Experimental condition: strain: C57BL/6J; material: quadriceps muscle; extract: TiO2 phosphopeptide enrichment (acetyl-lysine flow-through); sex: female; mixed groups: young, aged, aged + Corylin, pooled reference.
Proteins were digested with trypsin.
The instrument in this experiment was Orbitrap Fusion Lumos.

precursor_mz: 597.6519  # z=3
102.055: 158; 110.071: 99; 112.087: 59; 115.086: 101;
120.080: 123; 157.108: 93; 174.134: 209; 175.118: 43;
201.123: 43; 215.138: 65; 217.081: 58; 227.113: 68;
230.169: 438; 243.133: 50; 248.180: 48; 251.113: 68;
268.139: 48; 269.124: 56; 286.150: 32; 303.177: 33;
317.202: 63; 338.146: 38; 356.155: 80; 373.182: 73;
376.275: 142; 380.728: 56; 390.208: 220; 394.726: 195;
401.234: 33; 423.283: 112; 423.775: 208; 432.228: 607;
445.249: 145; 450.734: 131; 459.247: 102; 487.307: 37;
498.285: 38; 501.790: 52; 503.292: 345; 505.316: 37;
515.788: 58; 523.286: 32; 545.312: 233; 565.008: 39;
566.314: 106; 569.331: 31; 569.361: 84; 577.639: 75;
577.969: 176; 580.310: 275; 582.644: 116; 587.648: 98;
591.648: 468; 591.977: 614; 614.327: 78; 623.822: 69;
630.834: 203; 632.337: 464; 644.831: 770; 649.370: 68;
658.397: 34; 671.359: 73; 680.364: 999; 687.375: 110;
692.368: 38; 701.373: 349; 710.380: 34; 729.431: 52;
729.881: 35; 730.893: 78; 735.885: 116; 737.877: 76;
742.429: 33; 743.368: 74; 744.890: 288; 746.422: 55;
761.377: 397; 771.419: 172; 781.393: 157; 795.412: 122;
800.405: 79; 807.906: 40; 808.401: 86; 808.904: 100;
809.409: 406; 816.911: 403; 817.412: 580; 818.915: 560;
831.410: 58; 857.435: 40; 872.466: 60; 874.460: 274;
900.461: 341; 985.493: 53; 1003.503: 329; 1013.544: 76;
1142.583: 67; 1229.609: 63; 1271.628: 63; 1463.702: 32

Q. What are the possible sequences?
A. (+229.16)-SDVTEIRS(+79.97)FAK(+229.16)
Reliability: 0.99

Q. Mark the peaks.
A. 102.06: imm. E, 112.09: imm. R-NH3, 120.08: imm. F, 230.17: tag ion, 317.20: b1, 376.28: y1, 432.23: b2, 450.73: y5-NH3^2, 459.25: y5^2, 515.79: b7^2, 580.31: y7^2, 591.65: precursor-H2O^3, 591.98: precursor-NH3^3, 614.33: b4-H2O, 630.83: y8^2, 632.34: b4, 671.36: y9-H2O^2, 680.36: y9^2, 737.88: y10^2, 743.37: b5-H2O, 761.38: b5, 874.46: b6, 900.46: y5-NH3, 1013.54: b7-NH3, 1142.58: y7-NH3

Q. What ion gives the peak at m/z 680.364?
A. The peak at m/z 680.364 comes from y9^2, that is, the last 9 residues (VTEIRSFAK), charge 2+.

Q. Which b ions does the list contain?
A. b1, b2, b4, b5, b6 and b7.

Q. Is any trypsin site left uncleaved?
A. Missed cleavages: 1; C-terminal to R7.